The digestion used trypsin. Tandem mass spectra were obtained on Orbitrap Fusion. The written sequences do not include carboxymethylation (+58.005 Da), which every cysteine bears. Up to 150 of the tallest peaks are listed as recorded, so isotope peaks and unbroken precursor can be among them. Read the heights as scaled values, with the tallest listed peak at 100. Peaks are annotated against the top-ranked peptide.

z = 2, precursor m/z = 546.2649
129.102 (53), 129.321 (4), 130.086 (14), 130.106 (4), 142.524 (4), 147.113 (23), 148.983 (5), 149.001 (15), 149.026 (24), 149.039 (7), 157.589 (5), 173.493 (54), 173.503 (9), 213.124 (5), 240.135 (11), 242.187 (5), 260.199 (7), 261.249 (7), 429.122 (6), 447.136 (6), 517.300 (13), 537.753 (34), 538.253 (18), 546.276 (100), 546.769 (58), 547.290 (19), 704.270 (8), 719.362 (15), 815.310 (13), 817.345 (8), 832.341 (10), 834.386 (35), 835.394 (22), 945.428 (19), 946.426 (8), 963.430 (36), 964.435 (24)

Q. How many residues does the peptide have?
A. 9 residues long.

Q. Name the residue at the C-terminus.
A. K = lysine.

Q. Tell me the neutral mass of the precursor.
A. 1090.515 Da, found by subtracting 1.00728 from the m/z and multiplying the difference by 2.

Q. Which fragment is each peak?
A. 147.113 y1; 260.199 y2; 517.300 y4; 719.362 y6; 834.386 y7; 963.430 y8; 704.270 b6; 832.341 b7; 945.428 b8; 129.102 y1-H2O; 130.086 y1-NH3; 242.187 y2-H2O; 817.345 y7-NH3; 240.135 b2-H2O; 815.310 b7-NH3; 537.753 parent-NH3^2; 447.136 int(EDSD); 130.106 y1-H2O M+1; 538.253 parent-NH3^2 M+1; 835.394 y7 M+1; 946.426 b8 M+1; 964.435 y8 M+1

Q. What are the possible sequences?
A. KEDSDEQIK
Reliability: 0.99

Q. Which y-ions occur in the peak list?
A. y1, y2, y4, y6, y7 and y8.